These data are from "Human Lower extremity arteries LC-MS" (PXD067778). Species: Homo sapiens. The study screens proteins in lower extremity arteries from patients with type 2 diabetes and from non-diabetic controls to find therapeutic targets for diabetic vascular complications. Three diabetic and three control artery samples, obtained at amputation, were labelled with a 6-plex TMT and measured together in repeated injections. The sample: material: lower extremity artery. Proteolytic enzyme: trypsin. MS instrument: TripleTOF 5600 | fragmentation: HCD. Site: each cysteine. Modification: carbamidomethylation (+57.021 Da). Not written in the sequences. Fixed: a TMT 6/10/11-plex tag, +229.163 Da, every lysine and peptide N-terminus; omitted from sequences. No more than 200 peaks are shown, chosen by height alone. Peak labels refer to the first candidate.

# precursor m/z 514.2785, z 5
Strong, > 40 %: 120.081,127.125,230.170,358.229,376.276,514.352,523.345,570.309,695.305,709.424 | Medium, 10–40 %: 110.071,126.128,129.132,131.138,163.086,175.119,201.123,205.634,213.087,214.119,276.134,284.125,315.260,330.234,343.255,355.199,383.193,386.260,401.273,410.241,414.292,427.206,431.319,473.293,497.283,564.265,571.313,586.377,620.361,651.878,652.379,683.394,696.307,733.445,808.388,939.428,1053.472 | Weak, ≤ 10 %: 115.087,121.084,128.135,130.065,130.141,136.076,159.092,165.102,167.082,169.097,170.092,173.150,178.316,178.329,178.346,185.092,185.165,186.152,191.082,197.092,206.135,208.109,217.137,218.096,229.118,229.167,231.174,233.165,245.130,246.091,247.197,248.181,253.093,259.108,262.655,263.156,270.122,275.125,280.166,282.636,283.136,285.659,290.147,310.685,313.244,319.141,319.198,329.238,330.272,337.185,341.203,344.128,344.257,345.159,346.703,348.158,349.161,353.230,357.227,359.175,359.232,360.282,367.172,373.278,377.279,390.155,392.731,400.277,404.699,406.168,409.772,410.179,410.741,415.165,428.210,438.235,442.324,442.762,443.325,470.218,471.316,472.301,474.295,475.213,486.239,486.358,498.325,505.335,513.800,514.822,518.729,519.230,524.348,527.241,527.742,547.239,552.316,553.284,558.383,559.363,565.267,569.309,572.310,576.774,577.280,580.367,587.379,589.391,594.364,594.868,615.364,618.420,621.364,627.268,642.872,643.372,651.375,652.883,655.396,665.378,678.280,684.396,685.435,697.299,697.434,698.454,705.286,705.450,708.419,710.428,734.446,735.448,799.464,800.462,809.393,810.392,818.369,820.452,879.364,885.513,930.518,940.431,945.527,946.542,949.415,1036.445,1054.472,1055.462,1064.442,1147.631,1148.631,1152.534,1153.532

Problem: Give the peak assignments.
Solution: 175.119 y(1), 290.147 y(2), 427.206 y(3), 564.265 y(4), 282.636 y(4)++, 695.305 y(5), 348.158 y(5)++, 808.388 y(6), 404.699 y(6)++, 939.428 y(7), 470.218 y(7)++, 1053.472 y(8), 527.241 y(8)++, 1152.534 y(9), 576.774 y(9)++, 358.229 b(1), 570.309 b(3), 683.394 b(4), 594.364 b(6)++, 651.878 b(7)++, 708.419 b(8)++, 410.179 y(3)-NH3, 547.239 y(4)-NH3, 678.280 y(5)-NH3, 1036.445 y(8)-NH3, 518.729 y(8)-NH3++, 553.284 b(3)-NH3, 665.378 b(4)-H2O, 642.872 b(7)-H2O++, 330.234 a(1), 655.396 a(4), 185.092 int. PD-CO, 201.123 int. DL-CO, 213.087 int. PD, 214.119 int. VN, 217.137 int. ML-CO, 218.096 int. NM-CO, 229.118 int. DL, 245.130 int. ML, 246.091 int. NM, 253.093 int. HD, 275.125 int. HH, 345.159 int. VNM, 359.175 int. NML, 390.155 int. HHD, 406.168 int. MHH, 473.293 int. KD, 505.335 int. FK, 586.377 int. KDI, 618.420 int. LFK, 620.361 int. FKD, 733.445 int. DLFK, 945.527 int. PDLFKD, 110.071 H immonium, 120.081 F immonium, 230.170 whole tag, 126.128 tag reporter, 127.125 tag reporter, 128.135 tag reporter, 129.132 tag reporter, 130.141 tag reporter, 131.138 tag reporter, 121.084 F immonium isotope, 231.174 whole tag isotope, 283.136 y(4)++ isotope, 359.232 b(1) isotope, 428.210 y(3) isotope, 474.295 int. KD isotope, 519.230 y(8)-NH3++ isotope, 527.742 y(8)++ isotope, 565.267 y(4) isotope, 571.313 b(3) isotope, 577.280 y(9)++ isotope, 587.379 int. KDI isotope, 594.868 b(6)++ isotope, 621.364 int. FKD isotope, 643.372 b(7)-H2O++ isotope, 652.379 b(7)++ isotope, 652.883 b(7)++ 2nd isotope, 684.396 b(4) isotope, 696.307 y(5) isotope, 734.446 int. DLFK isotope, 735.448 int. DLFK 2nd isotope, 809.393 y(6) isotope, 810.392 y(6) 2nd isotope, 940.431 y(7) isotope, 1054.472 y(8) isotope, 1153.532 y(9) isotope

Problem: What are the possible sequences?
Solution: QPDLFKDIVNMLMHHDR
Chance of being right: 99%

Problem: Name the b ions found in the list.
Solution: b1, b3, b4, b6, b7 and b8.

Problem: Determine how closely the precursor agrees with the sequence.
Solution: Theoretical m/z = 514.2784, thus error = +0.3 ppm.